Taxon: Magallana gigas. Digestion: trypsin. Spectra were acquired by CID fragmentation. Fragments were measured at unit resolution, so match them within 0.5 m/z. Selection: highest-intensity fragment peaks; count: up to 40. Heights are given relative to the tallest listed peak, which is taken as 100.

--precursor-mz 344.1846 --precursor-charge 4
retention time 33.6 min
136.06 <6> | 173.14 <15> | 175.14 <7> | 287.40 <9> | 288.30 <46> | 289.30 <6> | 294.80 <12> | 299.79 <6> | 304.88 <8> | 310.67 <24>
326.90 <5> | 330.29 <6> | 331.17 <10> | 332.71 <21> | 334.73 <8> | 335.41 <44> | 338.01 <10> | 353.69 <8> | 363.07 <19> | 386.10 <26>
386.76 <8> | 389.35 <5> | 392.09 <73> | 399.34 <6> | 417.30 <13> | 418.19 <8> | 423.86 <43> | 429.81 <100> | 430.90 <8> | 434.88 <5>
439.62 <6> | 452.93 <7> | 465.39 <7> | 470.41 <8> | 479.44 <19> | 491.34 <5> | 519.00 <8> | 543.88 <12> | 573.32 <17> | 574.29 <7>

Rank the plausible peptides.
SLHNDKVYELR (confident)

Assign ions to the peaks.
175.14 y1; 288.30 y2; 417.30 y3; 519.00 y8^2; 392.09 y9^3; 429.81 y10^3; 479.44 b8^2; 543.88 b9^2; 363.07 b9^3; 399.34 y3-18; 173.14 a2; 136.06 imm Y

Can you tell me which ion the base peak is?
The ion observed at m/z 429.81 is y10^3. It represents the last 10 residues (LHNDKVYELR), charge 3+.

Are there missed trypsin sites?
The enzyme failed to cut after K6, giving a count of 1.